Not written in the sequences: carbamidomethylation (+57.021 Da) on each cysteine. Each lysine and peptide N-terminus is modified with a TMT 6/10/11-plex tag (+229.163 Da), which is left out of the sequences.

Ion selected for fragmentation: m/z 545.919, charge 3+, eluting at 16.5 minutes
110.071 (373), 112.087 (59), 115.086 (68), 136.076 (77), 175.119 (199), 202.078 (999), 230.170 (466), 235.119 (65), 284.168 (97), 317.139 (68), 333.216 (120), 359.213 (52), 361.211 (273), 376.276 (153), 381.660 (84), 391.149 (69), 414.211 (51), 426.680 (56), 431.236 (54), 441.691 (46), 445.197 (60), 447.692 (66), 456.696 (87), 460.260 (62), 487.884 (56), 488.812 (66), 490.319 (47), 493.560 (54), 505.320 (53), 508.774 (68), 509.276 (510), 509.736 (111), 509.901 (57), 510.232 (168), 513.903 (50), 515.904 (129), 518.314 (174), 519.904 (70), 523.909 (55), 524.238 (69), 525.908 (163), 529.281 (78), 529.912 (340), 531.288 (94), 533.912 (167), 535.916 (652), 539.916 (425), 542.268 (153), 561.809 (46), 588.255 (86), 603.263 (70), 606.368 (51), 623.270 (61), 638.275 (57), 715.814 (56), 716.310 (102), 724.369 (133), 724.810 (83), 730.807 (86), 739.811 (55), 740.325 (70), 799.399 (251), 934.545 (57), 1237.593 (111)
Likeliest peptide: MPHELSGGEQQR, carrying a calcium ion in place of two protons (+37.947 Da) at an undetermined site [30%]
Neutral mass: 1634.735 Da
Peak identities:
110.071 373 H immonium
112.087 59 R-NH3 immonium
115.086 68 unassigned
136.076 77 unassigned
175.119 199 y1
202.078 999 unassigned
230.170 466 whole tag
235.119 65 unassigned
284.168 97 unassigned
317.139 68 unassigned
333.216 120 a1
359.213 52 unassigned
361.211 273 b1
376.276 153 unassigned
381.660 84 b4 2+
391.149 69 unassigned
414.211 51 y3-NH3
426.680 56 unassigned
431.236 54 y3
441.691 46 unassigned
445.197 60 unassigned
447.692 66 unassigned
456.696 87 unassigned
460.260 62 unassigned
487.884 56 unassigned
488.812 66 unassigned
490.319 47 unassigned
493.560 54 unassigned
505.320 53 unassigned
508.774 68 unassigned
509.276 510 unassigned
509.736 111 unassigned
509.901 57 unassigned
510.232 168 b7 2+
513.903 50 unassigned
515.904 129 unassigned
518.314 174 unassigned
519.904 70 unassigned
523.909 55 unassigned
524.238 69 unassigned
525.908 163 unassigned
529.281 78 unassigned
529.912 340 unassigned
531.288 94 unassigned
533.912 167 unassigned
535.916 652 unassigned
539.916 425 p-H2O 3+
542.268 153 y4-H2O
561.809 46 unassigned
588.255 86 unassigned
603.263 70 b9 2+
606.368 51 unassigned
623.270 61 unassigned
638.275 57 y11 2+
715.814 56 unassigned
716.310 102 unassigned
724.369 133 unassigned
724.810 83 unassigned
730.807 86 unassigned
739.811 55 unassigned
740.325 70 unassigned
799.399 251 unassigned
934.545 57 unassigned
1237.593 111 unassigned

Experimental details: Species of origin: Chryseobacterium sp. P567. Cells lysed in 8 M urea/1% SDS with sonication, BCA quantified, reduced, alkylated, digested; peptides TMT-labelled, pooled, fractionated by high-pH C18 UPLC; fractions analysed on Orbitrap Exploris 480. Sample details: strain: WX1; material: cells; time: 24 h; medium: doxycycline degradation medium. Digestion protease: trypsin. Spectra from Orbitrap Exploris 480, fragmentation method HCD.